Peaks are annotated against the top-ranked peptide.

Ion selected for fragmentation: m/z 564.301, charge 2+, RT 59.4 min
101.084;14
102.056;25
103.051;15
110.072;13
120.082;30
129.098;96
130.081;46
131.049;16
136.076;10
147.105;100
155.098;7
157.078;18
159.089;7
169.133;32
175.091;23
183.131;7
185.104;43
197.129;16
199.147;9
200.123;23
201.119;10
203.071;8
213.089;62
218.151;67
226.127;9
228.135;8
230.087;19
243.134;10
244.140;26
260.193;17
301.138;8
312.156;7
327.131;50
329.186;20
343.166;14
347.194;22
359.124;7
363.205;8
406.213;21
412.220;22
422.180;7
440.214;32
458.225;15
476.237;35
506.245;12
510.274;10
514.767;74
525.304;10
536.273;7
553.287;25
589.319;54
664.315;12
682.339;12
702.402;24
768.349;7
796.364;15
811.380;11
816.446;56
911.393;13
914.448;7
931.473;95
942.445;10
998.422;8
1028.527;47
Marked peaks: y2+ at 218.151 | y3+ at 347.194 | y4+ at 476.237 | y5+ at 589.319 | y6+ at 702.402 | y7+ at 816.446 | y8+ at 931.473 | y9+ at 1028.527 | y9++ at 514.767 | b2+ at 197.129 | b3+ at 312.156 | y3-H2O+ at 329.186 | y4-H2O+ at 458.225 | y8-NH3+ at 914.448 | a2+ at 169.133 | internal-PDN at 327.131 | internal-PDNL at 440.214 | internal-PDNLLE at 682.339 | immonium E at 102.056
Best hit: VPDNLLEEAK - 0.99
PTMs: none; Backbone bonds with an ion: 8 of 9; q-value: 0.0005; Residues whose order the peaks leave open: A9-K10

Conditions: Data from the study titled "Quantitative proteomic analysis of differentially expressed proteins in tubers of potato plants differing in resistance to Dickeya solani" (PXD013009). Sample species: Solanum tuberosum. Lyophilized tuber tissue solubilized in ammonium bicarbonate/SDS, acetone precipitated, Lys-C and trypsin digested; nanoACQUITY BEH C18 nano-LC (5-35% acetonitrile, 180 min) coupled to Q Exactive, data-dependent MS/MS. Sample conditions: material: tuber tissue. The sample was digested using trypsin. The spectra were recorded on Q Exactive.